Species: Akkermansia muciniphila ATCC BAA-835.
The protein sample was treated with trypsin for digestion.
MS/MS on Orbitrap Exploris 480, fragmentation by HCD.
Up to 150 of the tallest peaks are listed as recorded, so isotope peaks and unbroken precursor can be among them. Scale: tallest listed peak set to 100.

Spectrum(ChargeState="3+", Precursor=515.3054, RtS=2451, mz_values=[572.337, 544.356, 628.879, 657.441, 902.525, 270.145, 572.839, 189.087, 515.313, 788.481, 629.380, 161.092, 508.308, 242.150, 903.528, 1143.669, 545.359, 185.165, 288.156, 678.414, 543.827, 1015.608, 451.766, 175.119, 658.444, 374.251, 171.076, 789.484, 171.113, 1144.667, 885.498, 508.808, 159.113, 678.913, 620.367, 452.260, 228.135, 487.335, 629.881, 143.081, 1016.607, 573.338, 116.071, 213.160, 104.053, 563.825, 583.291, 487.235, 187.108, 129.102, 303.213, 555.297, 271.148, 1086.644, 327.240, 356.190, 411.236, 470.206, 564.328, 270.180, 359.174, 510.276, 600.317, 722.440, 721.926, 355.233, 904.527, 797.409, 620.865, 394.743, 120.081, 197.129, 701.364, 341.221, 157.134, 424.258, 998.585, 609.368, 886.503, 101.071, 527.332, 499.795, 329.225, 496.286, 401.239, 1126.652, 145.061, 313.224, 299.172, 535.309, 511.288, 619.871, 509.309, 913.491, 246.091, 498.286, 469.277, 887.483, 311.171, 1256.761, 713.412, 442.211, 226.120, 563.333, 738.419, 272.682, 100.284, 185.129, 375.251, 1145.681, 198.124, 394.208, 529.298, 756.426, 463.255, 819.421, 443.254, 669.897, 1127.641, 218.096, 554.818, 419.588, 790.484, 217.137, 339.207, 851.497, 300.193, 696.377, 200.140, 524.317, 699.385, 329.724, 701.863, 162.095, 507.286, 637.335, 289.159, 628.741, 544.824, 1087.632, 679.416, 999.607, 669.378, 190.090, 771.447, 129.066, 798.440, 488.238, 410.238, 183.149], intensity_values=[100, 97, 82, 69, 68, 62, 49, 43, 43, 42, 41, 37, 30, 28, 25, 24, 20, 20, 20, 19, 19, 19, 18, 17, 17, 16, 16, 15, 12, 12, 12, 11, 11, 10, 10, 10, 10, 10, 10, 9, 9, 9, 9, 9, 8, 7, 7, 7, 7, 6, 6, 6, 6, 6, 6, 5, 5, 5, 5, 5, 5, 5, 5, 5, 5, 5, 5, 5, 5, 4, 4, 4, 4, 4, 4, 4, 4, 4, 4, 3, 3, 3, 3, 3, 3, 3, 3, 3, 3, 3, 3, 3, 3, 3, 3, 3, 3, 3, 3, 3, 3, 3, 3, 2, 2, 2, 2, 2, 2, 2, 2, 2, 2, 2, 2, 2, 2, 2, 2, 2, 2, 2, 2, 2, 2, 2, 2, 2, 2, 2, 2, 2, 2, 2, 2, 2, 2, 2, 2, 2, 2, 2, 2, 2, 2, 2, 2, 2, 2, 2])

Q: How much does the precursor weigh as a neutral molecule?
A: Neutral mass = 3 × (m/z − 1.00728) = 1542.894 Da.

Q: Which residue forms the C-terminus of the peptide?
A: Arginine [R].

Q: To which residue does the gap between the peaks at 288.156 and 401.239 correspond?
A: The distance between the peaks is 113.083, which fits the residue mass of leucine or isoleucine (L/I), 113.084.

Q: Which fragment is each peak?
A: 175.12 [y1+] | 303.21 [y2+] | 374.25 [y3+] | 487.34 [y4+] | 544.36 [y5+] | 272.68 [y5++] | 657.44 [y6+] | 329.23 [y6++] | 788.48 [y7+] | 394.74 [y7++] | 902.53 [y8+] | 451.77 [y8++] | 1015.61 [y9+] | 508.31 [y9++] | 1086.64 [y10+] | 543.83 [y10++] | 1143.67 [y11+] | 572.34 [y11++] | 1256.76 [y12+] | 628.88 [y12++] | 419.59 [y12+++] | 678.41 [y13++] | 721.93 [y14++] | 189.09 [b2+] | 288.16 [b3+] | 401.24 [b4+] | 529.30 [b6+] | 756.43 [b8+] | 527.33 [y5-NH3+] | 771.45 [y7-NH3+] | 885.50 [y8-NH3+] | 443.25 [y8-NH3++] | 998.59 [y9-NH3+] | 499.80 [y9-NH3++] | 535.31 [y10-NH3++] | 563.83 [y11-NH3++] | 620.37 [y12-NH3++] | 669.90 [y13-NH3++] | 713.41 [y14-NH3++] | 171.08 [b2-H2O+] | 270.15 [b3-H2O+] | 511.29 [b6-H2O+] | 738.42 [b8-H2O+] | 161.09 [a2+] | 101.07 [internal GA-CO] | 129.07 [internal GA] | 157.13 [internal AL-CO] | 159.11 [internal SV-CO] | 171.11 [internal LG] | 185.13 [internal AL] | 185.17 [internal VL-CO] | 187.11 [internal SV] | 200.14 [internal AK] | 213.16 [internal VL] | 218.10 [internal NM-CO] | 228.14 [internal LN] | 242.15 [internal LGA] | 246.09 [internal NM] | 270.18 [internal VLG] | 299.17 [internal ALN] | 300.19 [internal SVL] | 313.22 [internal LAK] | 341.22 [internal VLGA] | 355.23 [internal LGAL] | 356.19 [internal GALN] | 359.17 [internal LNM] | 104.05 [immonium M] | 162.10 [a2+ isotope] | 190.09 [b2+ isotope] | 271.15 [b3-H2O+ isotope] | 289.16 [b3+ isotope] | 329.72 [y6++ isotope] | 375.25 [y3+ isotope] | 508.81 [y9++ isotope] | 509.31 [y9++ 2nd isotope] | 545.36 [y5+ isotope] | 564.33 [y11-NH3++ isotope] | 572.84 [y11++ isotope] | 573.34 [y11++ 2nd isotope] | 620.87 [y12-NH3++ isotope] | 629.38 [y12++ isotope] | 629.88 [y12++ 2nd isotope] | 658.44 [y6+ isotope] | 678.91 [y13++ isotope] | 679.42 [y13++ 2nd isotope] | 789.48 [y7+ isotope] | 790.48 [y7+ 2nd isotope] | 886.50 [y8-NH3+ isotope] | 903.53 [y8+ isotope] | 904.53 [y8+ 2nd isotope] | 1016.61 [y9+ isotope] | 1144.67 [y11+ isotope]

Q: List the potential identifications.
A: TSVLGALNMLGLAKR
P(correct): 99%